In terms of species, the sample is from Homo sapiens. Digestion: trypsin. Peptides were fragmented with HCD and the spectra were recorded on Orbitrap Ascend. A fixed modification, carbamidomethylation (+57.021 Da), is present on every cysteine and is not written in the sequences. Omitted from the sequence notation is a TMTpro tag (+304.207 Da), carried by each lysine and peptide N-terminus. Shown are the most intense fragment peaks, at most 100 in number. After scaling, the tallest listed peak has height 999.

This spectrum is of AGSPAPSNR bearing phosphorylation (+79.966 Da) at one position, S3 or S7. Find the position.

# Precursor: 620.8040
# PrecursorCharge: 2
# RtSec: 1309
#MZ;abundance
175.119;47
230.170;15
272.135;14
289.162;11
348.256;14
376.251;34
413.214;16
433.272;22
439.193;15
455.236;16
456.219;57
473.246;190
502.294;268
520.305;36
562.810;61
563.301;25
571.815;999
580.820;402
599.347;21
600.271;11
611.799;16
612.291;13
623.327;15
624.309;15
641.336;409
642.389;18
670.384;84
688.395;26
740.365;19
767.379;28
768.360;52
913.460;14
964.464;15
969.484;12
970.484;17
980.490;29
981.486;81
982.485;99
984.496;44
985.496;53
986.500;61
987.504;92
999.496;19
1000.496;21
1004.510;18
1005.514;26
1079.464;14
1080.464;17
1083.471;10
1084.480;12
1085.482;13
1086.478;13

S3, not S7, is consistent with y4 at 473.246, y6 at 641.336 and b5 at 768.360. The modification lies on S3, hence AGS(+79.97)PAPSNR.

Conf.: 0.99
Explained peaks: 175.119 y1, 289.162 y2, 473.246 y4, 641.336 y6, 376.251 b1, 433.272 b2, 600.271 b3, 768.360 b5, 272.135 y2-NH3, 455.236 y4-H2O, 456.219 y4-NH3, 623.327 y6-H2O, 624.309 y6-NH3, 767.379 y8-H3PO4, 502.294 b3-H3PO4, 599.347 b4-H3PO4, 670.384 b5-H3PO4, 348.256 a1, 740.365 a5, 571.815 precursor-H3PO4++, 611.799 precursor-H2O++, 612.291 precursor-NH3++